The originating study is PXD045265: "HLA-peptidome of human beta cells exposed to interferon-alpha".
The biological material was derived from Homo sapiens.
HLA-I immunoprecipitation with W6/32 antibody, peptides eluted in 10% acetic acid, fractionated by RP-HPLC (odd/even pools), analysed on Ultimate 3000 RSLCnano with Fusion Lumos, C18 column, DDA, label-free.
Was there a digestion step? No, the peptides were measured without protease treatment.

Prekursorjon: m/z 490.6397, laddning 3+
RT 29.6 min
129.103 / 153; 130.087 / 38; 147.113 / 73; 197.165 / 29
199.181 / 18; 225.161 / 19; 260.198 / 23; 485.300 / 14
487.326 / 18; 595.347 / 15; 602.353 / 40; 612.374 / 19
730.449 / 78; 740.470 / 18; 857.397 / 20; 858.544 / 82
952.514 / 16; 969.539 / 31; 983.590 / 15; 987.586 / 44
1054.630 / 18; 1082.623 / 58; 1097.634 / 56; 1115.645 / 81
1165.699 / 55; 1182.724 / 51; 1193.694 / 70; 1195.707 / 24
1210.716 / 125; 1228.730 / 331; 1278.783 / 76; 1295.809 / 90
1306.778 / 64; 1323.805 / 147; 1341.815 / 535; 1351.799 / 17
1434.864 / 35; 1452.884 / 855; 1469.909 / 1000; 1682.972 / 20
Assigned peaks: 147.11 is y1, 260.20 is y2, 487.33 is y4, 602.35 is y5, 730.45 is y6, 858.54 is y7, 987.59 is y8, 1115.65 is y9, 1228.73 is y10, 1341.82 is y11, 612.37 is b5, 740.47 is b6, 983.59 is b8, 1097.63 is b9, 1210.72 is b10, 1323.81 is b11, 129.10 is y1-H2O, 130.09 is y1-NH3, 225.16 is b2-NH3, 595.35 is b5-NH3, 1193.69 is b10-NH3, 1306.78 is b11-NH3, 1182.72 is a10, 1295.81 is a11, 1469.91 is parent
Suggested sequence: KLIQEKKDNLLK
P(correct): 0.99
Mods: none; Molecular formula: C66H120N18O19; Share of listed intensity explained: 71%; Bonds covered: 11 of 11; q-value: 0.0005; Taxon: Homo sapiens